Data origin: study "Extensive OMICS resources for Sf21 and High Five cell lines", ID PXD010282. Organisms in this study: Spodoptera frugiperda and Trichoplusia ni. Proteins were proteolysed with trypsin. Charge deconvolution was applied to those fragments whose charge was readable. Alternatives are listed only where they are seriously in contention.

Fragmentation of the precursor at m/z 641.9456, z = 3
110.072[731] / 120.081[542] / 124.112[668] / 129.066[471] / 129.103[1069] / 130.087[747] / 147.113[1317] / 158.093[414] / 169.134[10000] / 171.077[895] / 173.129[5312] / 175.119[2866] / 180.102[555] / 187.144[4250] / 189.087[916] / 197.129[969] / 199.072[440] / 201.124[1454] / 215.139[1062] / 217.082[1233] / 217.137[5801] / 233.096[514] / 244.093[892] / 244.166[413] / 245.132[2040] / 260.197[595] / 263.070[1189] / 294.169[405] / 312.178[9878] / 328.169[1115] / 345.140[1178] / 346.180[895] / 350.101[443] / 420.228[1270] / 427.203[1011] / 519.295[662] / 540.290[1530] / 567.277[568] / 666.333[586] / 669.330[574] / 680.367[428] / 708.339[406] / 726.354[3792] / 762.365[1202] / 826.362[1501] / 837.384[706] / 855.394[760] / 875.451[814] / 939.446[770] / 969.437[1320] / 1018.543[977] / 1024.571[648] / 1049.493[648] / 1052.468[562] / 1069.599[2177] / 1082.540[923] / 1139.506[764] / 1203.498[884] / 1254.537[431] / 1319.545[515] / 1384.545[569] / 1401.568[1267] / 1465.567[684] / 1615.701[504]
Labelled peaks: y1 +R at 175.119; y2 +H at 312.178; y3 +D at 427.203; y4 +L at 540.290; y5 +E at 669.330; y6 +G at 726.354; y7 +E at 855.394; y8 +N at 969.437; y10 +SM[Oxidation] at 1203.498; y12 +M[Oxidation]D at 1465.567; b2 +LM at 245.132; b3 +T at 346.180; b12 at 1384.545; y1-17 at 158.093; y2-18 at 294.169; y6-18 at 708.339; y7-18 at 837.384; y9-64 at 1052.468; y10-64 at 1139.506; y11-64 at 1254.537; y12-64 at 1401.568; y14-64 at 1615.701; b3-18 at 328.169; a2 at 217.137; int(M[Oxidation]DS) at 350.101; H immonium at 110.072
Leading candidate: LMTIM[Oxidation]DSM[Oxidation]NEGELDHR
Estimated probability: 99%
Formula: C76H126N22O30S3; Matched intensity: 44%; Neutral mass: 1922.815 Da